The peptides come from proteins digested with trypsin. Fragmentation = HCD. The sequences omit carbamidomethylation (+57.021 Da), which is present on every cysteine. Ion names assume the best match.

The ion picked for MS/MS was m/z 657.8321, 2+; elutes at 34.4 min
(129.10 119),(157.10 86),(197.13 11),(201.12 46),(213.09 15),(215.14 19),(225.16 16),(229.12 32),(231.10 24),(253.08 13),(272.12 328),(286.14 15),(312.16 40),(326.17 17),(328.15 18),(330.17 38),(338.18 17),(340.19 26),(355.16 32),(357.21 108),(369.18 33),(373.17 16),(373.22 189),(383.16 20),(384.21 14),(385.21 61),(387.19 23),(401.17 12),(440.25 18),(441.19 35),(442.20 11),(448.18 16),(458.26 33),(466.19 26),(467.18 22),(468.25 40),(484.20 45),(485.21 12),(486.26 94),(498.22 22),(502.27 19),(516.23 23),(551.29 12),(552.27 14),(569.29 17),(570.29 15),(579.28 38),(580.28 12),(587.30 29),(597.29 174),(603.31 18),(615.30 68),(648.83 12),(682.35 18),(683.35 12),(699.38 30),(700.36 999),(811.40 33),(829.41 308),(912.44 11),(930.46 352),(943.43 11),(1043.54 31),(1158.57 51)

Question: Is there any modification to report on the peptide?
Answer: Yes (deamidation on Q9).

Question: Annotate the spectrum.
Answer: a2 at 129.10, b2 at 157.10, int. LT-H2O at 197.13, int. DL-CO at 201.12, int. TE-H2O at 213.09, int. LT at 215.14, int. DL at 229.12, int. TE at 231.10, b3 at 272.12, int. DLT-H2O at 312.16, int. TEP at 328.15, int. DLT at 330.17, a4 at 357.21, y3 at 373.22, b4 at 385.21, a5 at 458.26, b5-H2O at 468.25, b5 at 486.26, a6 at 587.30, b6-H2O at 597.29, y5 at 603.31, b6 at 615.30, parent-H2O++ at 648.83, y6-H2O at 682.35, y6 at 700.36, y7-H2O at 811.40, y7 at 829.41, y8-H2O at 912.44, y8 at 930.46, y9 at 1043.54, y10 at 1158.57

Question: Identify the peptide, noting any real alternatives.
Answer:
#1 GVDLTEPTQ[Deamidated]PTR (confident, 99%)